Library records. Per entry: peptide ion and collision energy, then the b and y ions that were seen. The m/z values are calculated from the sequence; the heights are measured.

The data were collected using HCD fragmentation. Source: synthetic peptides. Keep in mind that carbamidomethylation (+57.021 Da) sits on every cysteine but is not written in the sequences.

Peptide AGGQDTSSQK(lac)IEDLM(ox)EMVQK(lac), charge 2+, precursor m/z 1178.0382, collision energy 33
129.066[14] <b2+>
186.087[71] <b3+>
314.146[33] <b4+>
347.193[19] <y2+>
530.221[80] <b6+>
966.463[999] <y7+>
1081.490[168] <y8+>
1210.533[193] <y9+>

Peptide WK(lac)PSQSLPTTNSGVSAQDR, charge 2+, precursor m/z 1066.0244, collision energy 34
175.119[302] <y1+>
387.203[155] <b2+>
576.274[57] <y5+>
732.363[55] <y7+>
933.438[105] <y9+>
1135.534[61] <y11+>
1232.587[999] <y12+>
1345.671[98] <y13+>
1432.703[136] <y14+>
1744.846[323] <y17+>

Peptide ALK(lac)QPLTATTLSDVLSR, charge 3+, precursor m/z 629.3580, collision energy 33
175.119[476] <y1+>
185.128[125] <b2+>
262.151[126] <y2+>
305.682[45] <b5++>
375.235[122] <y3+>
385.245[329] <b3+>
412.747[95] <b7++>
474.303[396] <y4+>
513.303[252] <b4+>
549.314[98] <b10++>
589.330[262] <y5+>
610.356[60] <b5+>
676.362[999] <y6+>
723.440[76] <b6+>
789.446[550] <y7+>
824.488[49] <b7+>
890.494[457] <y8+>
895.525[46] <b8+>
991.542[247] <y9+>
1062.579[170] <y10+>
1163.627[170] <y11+>

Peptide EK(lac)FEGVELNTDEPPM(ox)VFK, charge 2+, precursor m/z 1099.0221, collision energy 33
147.113[65] <y1+>
294.181[125] <y2+>
330.166[548] <b2+>
393.250[68] <y3+>
477.234[244] <b3+>
540.285[38] <y4+>
597.279[28] <y10++>
606.277[55] <b4+>
637.338[145] <y5+>
663.298[59] <b5+>
734.391[999] <y6+>
762.367[63] <b6+>
863.433[124] <y7+>
891.409[42] <b7+>
978.460[63] <y8+>
1079.508[123] <y9+>
1118.536[17] <b9+>
1193.551[196] <y10+>
1306.635[107] <y11+>
1435.677[200] <y12+>
1534.746[24] <y13+>
1591.767[86] <y14+>
1720.810[37] <y15+>
1867.878[28] <y16+>

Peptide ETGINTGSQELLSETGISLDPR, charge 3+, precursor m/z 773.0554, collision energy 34
175.119[291] <y1+>
231.098[42] <b2+>
272.172[999] <y2+>
288.119[24] <b3+>
587.315[113] <y5+>
673.315[31] <b7+>
700.399[26] <y6+>
757.420[127] <y7+>
858.468[80] <y8+>
888.406[32] <b9+>
958.982[28] <y18++>
987.511[42] <y9+>
1017.448[75] <b10+>
1074.543[84] <y10+>
1130.532[58] <b11+>

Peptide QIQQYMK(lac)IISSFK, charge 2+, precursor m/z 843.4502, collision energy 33
147.113[999] <y1+>
242.150[816] <b2+>
294.181[291] <y2+>
370.208[246] <b3+>
381.213[444] <y3+>
468.245[341] <y4+>
581.329[352] <y5+>
694.413[215] <y6+>
1316.692[597] <y10+>

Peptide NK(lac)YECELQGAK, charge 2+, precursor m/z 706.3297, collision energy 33
147.113[691] <y1+>
275.171[470] <y3+>
315.166[999] <b2+>
403.230[223] <y4+>
478.230[169] <b3+>
516.314[233] <y5+>